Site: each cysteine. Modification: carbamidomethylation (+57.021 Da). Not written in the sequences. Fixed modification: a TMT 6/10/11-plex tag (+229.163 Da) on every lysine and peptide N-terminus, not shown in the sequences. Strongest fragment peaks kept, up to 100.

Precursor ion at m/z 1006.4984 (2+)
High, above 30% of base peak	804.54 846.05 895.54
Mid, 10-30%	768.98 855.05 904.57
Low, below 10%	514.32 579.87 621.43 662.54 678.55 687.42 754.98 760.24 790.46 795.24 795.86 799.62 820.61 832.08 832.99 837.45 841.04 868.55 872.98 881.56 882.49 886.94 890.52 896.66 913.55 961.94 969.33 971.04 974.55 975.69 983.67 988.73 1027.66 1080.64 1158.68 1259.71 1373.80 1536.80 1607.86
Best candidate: LFTAHNNMTNYATVW - near certain
Modified residues: only the fixed ones
Chemical formula: C89[13C]4H135N22[15N]O25S
Theoretical neutral mass: 2010.9825 Da
Mass error: -0.1 ppm
Matched intensity: 81%
Protein's organism: Homo sapiens
Peaks accounted for:
ion	m/z
b5	799.62
b6	913.55
b7	1027.66
b8	1158.68
b9	1259.71
b10	1373.80
b10^2	687.42
b11	1536.80
b11^2	768.98
b12	1607.86
b12^2	804.54
b13^2	855.05
b14^2	904.57
y7-NH3	837.45
b6-H2O	895.54
b13-H2O^2	846.05

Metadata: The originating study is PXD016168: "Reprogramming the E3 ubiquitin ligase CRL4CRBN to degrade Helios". The biological material was derived from Homo sapiens. Conditions of this sample: run type: fraction series; strain: Jurkat; material: cells; health: T-cell acute lymphoblastic leukemia cell line; time: 4 hours; tmt channels: vehicle (DMSO) x3, ALV1 1 µM, ALV2 1 µM; fraction: 15. Enzymatic digestion was performed using trypsin. Fragmentation by CID; spectra measured on Orbitrap Fusion Lumos. MS2 resolution: low (0.5 m/z tolerance).